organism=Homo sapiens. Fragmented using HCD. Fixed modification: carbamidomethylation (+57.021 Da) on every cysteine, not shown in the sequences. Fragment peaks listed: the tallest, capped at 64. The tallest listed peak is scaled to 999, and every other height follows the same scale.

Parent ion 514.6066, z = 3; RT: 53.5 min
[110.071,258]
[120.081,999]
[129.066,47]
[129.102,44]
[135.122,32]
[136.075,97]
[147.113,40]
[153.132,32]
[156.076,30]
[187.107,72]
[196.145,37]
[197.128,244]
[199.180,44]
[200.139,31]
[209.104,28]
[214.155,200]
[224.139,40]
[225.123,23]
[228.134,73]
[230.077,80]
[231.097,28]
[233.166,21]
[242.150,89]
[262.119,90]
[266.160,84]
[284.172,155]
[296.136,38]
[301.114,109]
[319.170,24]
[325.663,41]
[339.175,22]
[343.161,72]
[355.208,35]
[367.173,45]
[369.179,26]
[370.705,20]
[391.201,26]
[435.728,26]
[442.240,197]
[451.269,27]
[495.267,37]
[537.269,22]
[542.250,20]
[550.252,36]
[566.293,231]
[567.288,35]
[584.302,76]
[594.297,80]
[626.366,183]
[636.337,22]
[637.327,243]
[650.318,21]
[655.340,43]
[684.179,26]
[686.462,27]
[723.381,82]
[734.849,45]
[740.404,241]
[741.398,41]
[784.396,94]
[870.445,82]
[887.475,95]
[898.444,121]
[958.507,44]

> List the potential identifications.
QIINDAFNLASAHK
Match confidence: 0.99

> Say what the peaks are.
110.071: immonium H
120.081: immonium F
129.102: y1-H2O
147.113: y1
200.139: internal IN-CO
209.104: internal AH
214.155: a2
224.139: b2-H2O
225.123: b2-NH3
228.134: internal IN
230.077: internal ND
242.150: b2
262.119: internal FN
266.160: y2-H2O
284.172: y2
296.136: internal SAH
301.114: internal NDA
343.161: internal IND
355.208: y3
367.173: internal ASAH
370.705: y7 2+
435.728: y8-NH3 2+
442.240: y4
451.269: b4-H2O
495.267: y5-H2O
537.269: y10 2+
566.293: b5-H2O
584.302: b5
594.297: y11 2+
626.366: y6
637.327: b6-H2O
655.340: b6
723.381: y7-NH3
740.404: y7
784.396: b7-H2O
870.445: y8-NH3
887.475: y8
898.444: b8-H2O
958.507: y9

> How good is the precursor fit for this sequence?
The theoretical m/z is 514.6072, which gives an error of -1.2 ppm.

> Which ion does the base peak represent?
m/z 120.081 is identified as immonium F, representing the immonium ion of phenylalanine.